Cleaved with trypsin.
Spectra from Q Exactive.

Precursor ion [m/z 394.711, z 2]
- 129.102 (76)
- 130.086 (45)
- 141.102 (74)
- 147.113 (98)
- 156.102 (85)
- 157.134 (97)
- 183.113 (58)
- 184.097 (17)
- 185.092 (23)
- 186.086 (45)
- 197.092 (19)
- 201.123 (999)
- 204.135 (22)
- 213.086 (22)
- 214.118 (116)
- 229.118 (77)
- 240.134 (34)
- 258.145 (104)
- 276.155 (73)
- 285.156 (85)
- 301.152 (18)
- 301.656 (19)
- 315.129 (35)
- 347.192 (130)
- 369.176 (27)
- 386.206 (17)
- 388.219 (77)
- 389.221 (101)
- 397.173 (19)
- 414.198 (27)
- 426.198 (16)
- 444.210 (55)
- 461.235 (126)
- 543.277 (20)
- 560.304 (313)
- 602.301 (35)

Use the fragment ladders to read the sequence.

The precursor m/z of 394.711 at charge 2+ translates to a neutral mass of 787.407 Da.

With water plus a proton (19.018) as the starting point, the y ladder from the C-terminus reads:
y1 147.113: +128.095 = K
y2 276.155: +129.042 = E
y3 347.192: +71.037 = A
y4 461.235: +114.043 = N
y5 560.304: +99.069 = V
What remains between the final y ion and the whole peptide (MH+)? 228.11 = a gap that fits D + L/I, or E + V, or M + P (order open)

Result: <gap 228.11>VNAEK, incomplete where a mass is shown.

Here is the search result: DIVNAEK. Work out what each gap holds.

228.11 Da is DI, whose residues add up to 228.111.
The whole peptide comes to 787.408 Da, against 787.407 measured.

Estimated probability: 0.99
Fragment annotation:
147.113	y1
276.155	y2
347.192	y3
461.235	y4
560.304	y5
229.118	b2
129.102	y1-H2O
130.086	y1-NH3
258.145	y2-H2O
444.210	y4-NH3
543.277	y5-NH3
201.123	a2
186.086	internal NA
214.118	internal VN
285.156	internal VNA
315.129	internal NAE
414.198	internal VNAE